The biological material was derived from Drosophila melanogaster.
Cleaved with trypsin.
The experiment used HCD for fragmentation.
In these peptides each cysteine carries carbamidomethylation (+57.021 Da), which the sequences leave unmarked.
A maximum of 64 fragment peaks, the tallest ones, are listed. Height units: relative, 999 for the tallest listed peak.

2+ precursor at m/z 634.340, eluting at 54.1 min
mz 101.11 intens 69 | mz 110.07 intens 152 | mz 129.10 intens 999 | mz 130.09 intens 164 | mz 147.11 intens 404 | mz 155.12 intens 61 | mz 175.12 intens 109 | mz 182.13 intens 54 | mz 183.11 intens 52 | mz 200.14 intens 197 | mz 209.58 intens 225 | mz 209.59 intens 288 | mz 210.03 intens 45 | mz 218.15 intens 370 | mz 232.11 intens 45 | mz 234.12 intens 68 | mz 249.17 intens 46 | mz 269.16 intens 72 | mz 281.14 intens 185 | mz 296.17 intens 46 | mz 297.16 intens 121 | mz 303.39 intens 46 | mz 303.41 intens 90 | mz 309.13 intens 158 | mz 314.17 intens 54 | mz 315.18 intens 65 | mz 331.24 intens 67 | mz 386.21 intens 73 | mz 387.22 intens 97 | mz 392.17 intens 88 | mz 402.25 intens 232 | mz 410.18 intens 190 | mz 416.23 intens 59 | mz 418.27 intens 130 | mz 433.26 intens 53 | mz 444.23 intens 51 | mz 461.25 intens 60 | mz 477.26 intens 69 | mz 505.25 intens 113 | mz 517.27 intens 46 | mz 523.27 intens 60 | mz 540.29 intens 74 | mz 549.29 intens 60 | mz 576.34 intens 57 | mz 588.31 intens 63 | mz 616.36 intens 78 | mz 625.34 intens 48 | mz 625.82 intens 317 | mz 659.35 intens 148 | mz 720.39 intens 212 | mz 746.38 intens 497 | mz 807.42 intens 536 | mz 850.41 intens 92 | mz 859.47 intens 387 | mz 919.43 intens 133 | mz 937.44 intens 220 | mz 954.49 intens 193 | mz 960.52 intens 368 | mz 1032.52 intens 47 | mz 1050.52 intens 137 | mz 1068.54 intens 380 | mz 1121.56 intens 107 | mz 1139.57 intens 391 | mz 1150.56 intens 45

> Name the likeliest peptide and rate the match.
KANFSGSSASLAK [high, 99%]

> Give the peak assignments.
{"147.11": "y1 +K", "218.15": "y2 +A", "331.24": "y3 +L", "418.27": "y4 +S", "576.34": "y6 +SA", "720.39": "y8 +GS", "807.42": "y9 +S", "954.49": "y10 +F", "1068.54": "y11 +N", "1139.57": "y12 +A", "200.14": "b2 +KA", "461.25": "b4 +NF", "850.41": "b9", "937.44": "b10 +S", "1050.52": "b11 +L", "1121.56": "b12 +A", "129.10": "y1-18", "130.09": "y1-17", "182.13": "b2-18", "183.11": "b2-17", "296.17": "b3-18", "297.16": "b3-17", "444.23": "b4-17", "919.43": "b10-18", "1032.52": "b11-18", "101.11": "a1", "433.26": "a4", "625.34": "precursor-18^2+", "625.82": "precursor-17^2+"}

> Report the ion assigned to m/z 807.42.
At m/z 807.42: y9, corresponding to the last 9 residues (SGSSASLAK), charge 1+.

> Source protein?
Large ribosomal subunit protein mL39 (mRpL39, Q9VUJ0), residues 24 to 36.

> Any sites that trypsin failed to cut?
Number missed: 1, directly after K1.